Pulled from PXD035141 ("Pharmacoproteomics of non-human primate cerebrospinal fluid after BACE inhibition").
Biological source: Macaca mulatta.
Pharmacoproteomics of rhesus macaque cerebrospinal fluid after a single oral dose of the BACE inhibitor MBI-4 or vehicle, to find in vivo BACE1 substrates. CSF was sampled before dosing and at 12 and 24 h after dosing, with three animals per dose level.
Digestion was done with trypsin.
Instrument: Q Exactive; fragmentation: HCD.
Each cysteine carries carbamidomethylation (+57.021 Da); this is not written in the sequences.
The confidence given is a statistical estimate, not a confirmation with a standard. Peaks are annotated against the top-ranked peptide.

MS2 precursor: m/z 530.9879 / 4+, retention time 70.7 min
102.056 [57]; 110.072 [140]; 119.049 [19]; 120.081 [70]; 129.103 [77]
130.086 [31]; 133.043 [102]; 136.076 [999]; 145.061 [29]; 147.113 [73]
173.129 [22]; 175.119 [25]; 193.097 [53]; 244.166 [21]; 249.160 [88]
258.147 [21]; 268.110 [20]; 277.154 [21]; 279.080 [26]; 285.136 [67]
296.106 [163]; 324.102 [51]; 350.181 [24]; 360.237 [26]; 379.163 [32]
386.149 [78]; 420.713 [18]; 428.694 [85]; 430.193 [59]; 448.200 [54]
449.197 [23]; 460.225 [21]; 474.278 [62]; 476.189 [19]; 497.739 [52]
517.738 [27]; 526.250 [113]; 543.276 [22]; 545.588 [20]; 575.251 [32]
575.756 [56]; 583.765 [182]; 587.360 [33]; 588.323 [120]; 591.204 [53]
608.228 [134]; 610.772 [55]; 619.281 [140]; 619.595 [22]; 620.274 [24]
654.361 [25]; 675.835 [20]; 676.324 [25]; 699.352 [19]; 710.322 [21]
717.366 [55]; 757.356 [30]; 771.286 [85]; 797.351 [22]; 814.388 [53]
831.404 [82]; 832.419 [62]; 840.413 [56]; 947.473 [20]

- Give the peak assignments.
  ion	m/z
y1	147.113
y3	360.237
y4	474.278
y5	588.323
y6	717.366
y7	831.404
y8++	497.739
y9++	526.250
y10++	583.765
y11++	619.281
y13++	757.356
b2	324.102
b4	608.228
b5	771.286
b5++	386.149
y1-H2O	129.103
y1-NH3	130.086
y6-H2O	699.352
y6-H2O++	350.181
y7-NH3	814.388
y9-NH3++	517.738
y10-NH3++	575.251
y11-NH3++	610.772
a1	133.043
a2	296.106
internal-YL-CO	249.160
internal-YL	277.154
internal-FH	285.136
internal-YFH	448.200
imm(E)	102.056
imm(H)	110.072
imm(F)	120.081
imm(Y)	136.076

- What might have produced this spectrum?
  CYFHYLAN(+0.98)GYNENNGRK
Reliability: confident

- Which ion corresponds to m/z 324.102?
  The peak at m/z 324.102 is the ion b2, which here means the first 2 residues (CY), charge 1+.

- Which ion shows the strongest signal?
  m/z 136.076 is assigned as imm(Y), that is, the immonium ion of tyrosine.

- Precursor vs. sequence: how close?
  theoretical_mz=530.9865; error=+2.6 ppm.

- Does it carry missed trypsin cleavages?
  1; cleavage was missed after R16.